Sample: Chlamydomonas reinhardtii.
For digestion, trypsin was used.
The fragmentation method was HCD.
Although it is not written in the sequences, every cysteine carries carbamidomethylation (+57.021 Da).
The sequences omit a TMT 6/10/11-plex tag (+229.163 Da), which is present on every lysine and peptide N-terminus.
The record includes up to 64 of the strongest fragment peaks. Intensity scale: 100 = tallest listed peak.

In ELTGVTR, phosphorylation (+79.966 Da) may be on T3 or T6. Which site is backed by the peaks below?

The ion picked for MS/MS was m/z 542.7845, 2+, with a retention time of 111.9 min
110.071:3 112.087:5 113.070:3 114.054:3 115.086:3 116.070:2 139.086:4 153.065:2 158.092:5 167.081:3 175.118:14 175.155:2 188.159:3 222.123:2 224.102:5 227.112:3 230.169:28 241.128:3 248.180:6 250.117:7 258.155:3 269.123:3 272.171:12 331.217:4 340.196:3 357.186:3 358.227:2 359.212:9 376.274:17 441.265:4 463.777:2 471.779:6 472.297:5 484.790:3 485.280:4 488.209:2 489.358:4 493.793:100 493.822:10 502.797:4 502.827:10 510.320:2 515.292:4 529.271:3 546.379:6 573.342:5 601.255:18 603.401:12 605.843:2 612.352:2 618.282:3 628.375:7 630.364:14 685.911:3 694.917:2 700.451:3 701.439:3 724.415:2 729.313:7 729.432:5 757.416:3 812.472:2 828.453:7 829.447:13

b3 at 573.342, b4 at 630.364 and b5 at 729.432 can be matched with the modification on T6, but not with it on T3. Modification site T6, peptide ELTGVT(ph)R.

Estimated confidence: 99%
Assignments: 175.12 y1, 359.21 b1, 472.30 b2, 573.34 b3, 630.36 b4, 729.43 b5, 158.09 y1-NH3, 258.16 y2-H3PO4, 515.29 y5-H3PO4, 628.38 y6-H3PO4, 612.35 b4-H2O, 812.47 b6-H3PO4, 331.22 a1, 701.44 a5, 493.79 precursor-H3PO4++, 112.09 R-NH3 immonium, 230.17 intact tag